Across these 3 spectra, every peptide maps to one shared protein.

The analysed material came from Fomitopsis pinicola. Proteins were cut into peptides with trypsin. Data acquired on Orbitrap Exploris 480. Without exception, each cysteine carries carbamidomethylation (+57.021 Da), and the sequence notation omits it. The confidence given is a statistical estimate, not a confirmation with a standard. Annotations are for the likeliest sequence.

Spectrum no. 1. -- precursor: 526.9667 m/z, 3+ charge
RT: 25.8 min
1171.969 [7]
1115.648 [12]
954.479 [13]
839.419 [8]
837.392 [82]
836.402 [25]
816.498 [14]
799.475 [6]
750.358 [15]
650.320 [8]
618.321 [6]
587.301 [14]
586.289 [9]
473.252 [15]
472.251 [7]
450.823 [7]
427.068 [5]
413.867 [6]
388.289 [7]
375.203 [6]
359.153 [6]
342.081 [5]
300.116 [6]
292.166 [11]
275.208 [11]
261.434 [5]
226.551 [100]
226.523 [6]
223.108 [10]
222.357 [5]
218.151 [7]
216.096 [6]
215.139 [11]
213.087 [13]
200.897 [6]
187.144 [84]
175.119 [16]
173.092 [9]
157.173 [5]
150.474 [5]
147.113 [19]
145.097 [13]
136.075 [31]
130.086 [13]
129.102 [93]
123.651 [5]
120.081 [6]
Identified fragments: 129.102: y1-H2O, 136.075: immonium Y, 147.113: y1, 587.301: b11-H2O(2+), 816.498: y7, 130.086: y1-NH3, 1115.648: y10, 275.208: y2, 292.166: b2, 650.320: b6, 388.289: y3, 799.475: y7-NH3, 375.203: b3-H2O
Best hit: YKTAADITNNVIKK
Probability correct: 0.99

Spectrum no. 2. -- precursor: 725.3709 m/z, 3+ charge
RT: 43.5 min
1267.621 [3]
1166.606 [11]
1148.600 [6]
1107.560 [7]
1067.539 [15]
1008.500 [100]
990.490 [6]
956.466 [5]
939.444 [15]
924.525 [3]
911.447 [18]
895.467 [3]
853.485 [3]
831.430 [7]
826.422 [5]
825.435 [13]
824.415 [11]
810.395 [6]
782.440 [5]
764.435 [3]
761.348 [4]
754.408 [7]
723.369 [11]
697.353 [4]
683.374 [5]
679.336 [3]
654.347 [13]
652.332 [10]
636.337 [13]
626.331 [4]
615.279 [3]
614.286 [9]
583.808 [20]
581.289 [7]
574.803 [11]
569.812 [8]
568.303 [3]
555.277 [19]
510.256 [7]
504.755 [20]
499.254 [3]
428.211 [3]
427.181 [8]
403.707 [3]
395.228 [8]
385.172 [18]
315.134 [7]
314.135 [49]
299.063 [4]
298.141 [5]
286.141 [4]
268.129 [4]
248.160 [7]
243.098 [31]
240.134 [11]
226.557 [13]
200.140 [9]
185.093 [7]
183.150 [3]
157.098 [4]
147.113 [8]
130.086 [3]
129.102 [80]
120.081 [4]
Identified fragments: 1008.500: y10, 129.102: y1-H2O, 314.135: b3, 243.098: b2, 504.755: y10(2+), 583.808: b11(2+), 555.277: internal PAEEK, 385.172: b4, 911.447: y9, 939.444: b9, 1067.539: b10, 654.347: internal PAEEKV, 723.369: y7, 574.803: b11-H2O(2+), 824.415: y8, 1166.606: b11, 652.332: y6, 200.140: internal AK, 427.181: internal PAEE, 395.228: y3, 147.113: y1, 831.430: y16(2+), 248.160: y2, 510.256: y4, 1107.560: y11, 185.093: internal PS, 581.289: y5, 810.395: b8, 990.490: y10-H2O, 1148.600: b11-H2O, 298.141: internal PAE, 157.098: internal PS-CO, 286.141: a3, 120.081: immonium F, 895.467: y17(2+), 130.086: y1-NH3, 403.707: y8-H2O(2+), 499.254: internal PSTAAA, 428.211: internal PSTAA
Best hit: (ac)-AEAAKPAEEKVPSTAAADFTK
Probability correct: 0.99

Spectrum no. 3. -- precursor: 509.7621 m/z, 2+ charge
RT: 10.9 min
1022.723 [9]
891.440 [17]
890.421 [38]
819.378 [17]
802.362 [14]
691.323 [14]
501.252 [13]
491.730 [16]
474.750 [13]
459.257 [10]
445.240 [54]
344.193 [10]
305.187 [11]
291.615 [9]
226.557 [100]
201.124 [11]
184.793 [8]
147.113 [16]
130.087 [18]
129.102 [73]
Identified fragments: 129.102: y1-H2O, 890.421: y9, 130.087: y1-NH3, 819.378: y8, 147.113: y1, 802.362: y8-NH3, 691.323: y7, 501.252: p-NH3(2+), 201.124: y2-NH3, 305.187: y3
Best hit: KAQAEGESAK
Probability correct: 0.99

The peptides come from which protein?
Peptidase M24 domain-containing protein (FOMPIDRAFT_1023315, S8FTC9, Fomitopsis schrenkii).

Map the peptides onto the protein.
AEAAKPAEEKVPSTAAADFTK (2-22), YKTAADITNNVIKK (23-36), KAQAEGESAK (382-391).

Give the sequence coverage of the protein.
Coverage = 45/393 residues = 11%.